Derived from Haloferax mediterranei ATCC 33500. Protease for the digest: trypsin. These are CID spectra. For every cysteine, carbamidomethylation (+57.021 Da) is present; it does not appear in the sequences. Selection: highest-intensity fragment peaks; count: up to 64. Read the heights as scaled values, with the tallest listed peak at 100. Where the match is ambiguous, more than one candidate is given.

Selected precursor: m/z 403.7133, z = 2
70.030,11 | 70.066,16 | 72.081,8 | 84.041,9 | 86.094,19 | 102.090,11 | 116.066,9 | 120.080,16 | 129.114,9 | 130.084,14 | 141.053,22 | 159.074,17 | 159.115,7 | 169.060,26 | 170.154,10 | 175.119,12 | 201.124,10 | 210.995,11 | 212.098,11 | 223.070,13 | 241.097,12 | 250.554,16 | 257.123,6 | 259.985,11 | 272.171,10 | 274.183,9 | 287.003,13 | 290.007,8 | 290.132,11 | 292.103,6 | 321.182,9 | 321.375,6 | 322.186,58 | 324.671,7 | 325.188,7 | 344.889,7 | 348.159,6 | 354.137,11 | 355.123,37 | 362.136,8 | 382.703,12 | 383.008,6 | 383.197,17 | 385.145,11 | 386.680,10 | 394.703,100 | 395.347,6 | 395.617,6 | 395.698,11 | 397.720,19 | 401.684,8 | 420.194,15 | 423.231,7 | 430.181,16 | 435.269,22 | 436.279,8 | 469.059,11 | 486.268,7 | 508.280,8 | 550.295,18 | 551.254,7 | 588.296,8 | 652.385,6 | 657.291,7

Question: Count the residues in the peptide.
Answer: 7 residues long.

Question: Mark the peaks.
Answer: {"175.119": "y1", "322.186": "y2", "435.269": "y3", "550.295": "y4", "257.123": "b3", "169.060": "b2-17", "354.137": "b4-18", "355.123": "b4-17", "394.703": "precursor-18^2+", "86.094": "imm L/I", "120.080": "imm F", "129.114": "imm R"}

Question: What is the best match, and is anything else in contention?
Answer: QGADLFR [95%]

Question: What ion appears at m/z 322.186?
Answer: m/z 322.186 is identified as y2, representing the last 2 residues (FR), charge 1+.

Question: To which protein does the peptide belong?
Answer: Rubrerythrin family protein (HFX_1549, I3R4U6), residues 145 to 151.